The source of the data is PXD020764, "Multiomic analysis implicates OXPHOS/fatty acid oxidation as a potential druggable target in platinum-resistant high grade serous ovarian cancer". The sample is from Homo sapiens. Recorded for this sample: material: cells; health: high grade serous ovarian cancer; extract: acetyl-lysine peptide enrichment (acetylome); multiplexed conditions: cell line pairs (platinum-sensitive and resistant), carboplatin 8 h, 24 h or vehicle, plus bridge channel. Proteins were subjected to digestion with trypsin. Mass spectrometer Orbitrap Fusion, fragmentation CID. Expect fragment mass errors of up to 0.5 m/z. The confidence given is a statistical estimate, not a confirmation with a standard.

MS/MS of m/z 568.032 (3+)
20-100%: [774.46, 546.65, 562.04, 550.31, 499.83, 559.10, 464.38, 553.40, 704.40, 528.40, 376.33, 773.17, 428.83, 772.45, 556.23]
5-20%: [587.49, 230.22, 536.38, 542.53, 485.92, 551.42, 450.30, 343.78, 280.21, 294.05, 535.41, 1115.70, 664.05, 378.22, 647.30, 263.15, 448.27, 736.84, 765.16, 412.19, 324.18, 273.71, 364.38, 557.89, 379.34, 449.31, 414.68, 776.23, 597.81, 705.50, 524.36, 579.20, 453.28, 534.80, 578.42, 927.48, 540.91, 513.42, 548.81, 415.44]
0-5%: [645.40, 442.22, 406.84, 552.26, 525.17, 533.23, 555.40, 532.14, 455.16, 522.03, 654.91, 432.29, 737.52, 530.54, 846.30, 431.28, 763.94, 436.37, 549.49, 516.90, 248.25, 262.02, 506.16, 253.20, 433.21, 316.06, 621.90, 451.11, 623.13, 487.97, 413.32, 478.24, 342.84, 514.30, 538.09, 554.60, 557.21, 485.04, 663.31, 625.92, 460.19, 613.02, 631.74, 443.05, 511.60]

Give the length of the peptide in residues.
It contains 10 residues.

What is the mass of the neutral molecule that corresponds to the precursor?
Computed: 1701.074 Da. Method: (m/z − 1.00728) × 3.

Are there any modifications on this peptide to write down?
Yes. Mods: a TMT 6/10/11-plex tag on the N-terminus, a TMT 6/10/11-plex tag on K1, acetylation on K9 and a TMT 6/10/11-plex tag on K10.

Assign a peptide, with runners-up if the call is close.
[TMT6plex]-K[TMT6plex]PATAAGTK[Acetyl]K[TMT6plex], firm, 99%

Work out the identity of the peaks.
[(376.33, "y1"), (378.22, "b3++"), (428.83, "b4++"), (464.38, "b5++"), (499.83, "b6++"), (528.40, "b7++ or y2-H2O"), (546.65, "y2"), (562.04, "precursor-H2O+++"), (587.49, "b1"), (647.30, "y3"), (664.05, "b9++"), (704.40, "y4"), (705.50, "y4 13C"), (1115.70, "y9")]